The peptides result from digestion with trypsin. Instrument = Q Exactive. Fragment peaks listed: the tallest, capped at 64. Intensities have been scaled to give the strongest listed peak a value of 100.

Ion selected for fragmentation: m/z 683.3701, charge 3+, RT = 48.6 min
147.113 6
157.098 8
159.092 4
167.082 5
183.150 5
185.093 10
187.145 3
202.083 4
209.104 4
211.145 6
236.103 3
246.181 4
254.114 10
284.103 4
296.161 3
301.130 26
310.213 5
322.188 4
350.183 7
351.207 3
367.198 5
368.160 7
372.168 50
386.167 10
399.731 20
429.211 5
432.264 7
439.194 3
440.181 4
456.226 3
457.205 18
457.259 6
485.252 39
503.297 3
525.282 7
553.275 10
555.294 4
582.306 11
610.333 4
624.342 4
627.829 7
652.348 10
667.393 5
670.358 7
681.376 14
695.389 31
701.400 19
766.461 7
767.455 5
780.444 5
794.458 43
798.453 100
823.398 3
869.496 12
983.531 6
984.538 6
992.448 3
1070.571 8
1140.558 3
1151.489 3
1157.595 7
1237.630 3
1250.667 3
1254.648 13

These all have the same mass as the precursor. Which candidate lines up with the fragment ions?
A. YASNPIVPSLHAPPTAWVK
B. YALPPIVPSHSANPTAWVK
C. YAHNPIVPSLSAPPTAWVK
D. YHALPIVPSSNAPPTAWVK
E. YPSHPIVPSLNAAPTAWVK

Select D (YHALPIVPSSNAPPTAWVK). Number of matched b and y ions: 10 for A, 6 for B, 11 for C, 21 for D and 6 for E.

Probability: 0.99
Matched peaks:
ion	m/z
y1	147.113
internal-PS-CO	157.098
imm. W	159.092
internal-PS-H2O	167.082
internal-LP-CO	183.150
internal-PS	185.093
internal-SN	202.083
internal-HA	209.104
internal-LP	211.145
y2	246.181
internal-PPT	296.161
b2	301.130
internal-PIV	310.213
internal-HAL	322.188
y6 2+	351.207
internal-APPT	367.198
b3	372.168
internal-PSSN	386.167
y7 2+	399.731
y3	432.264
internal-PTAW	456.226
internal-PSSNA	457.205
a4	457.259
b4	485.252
y4	503.297
internal-PPTAW	553.275
internal-PTAWV	555.294
b5	582.306
y12 2+	627.829
internal-PPTAWV	652.348
a6	667.393
b6	695.389
y6	701.400
a7	766.461
y7-H2O	780.444
b7	794.458
y7	798.453
y8	869.496
y9	983.531
y9 13C	984.538
y10	1070.571
y11	1157.595
y12-NH3	1237.630
b12	1250.667
y12	1254.648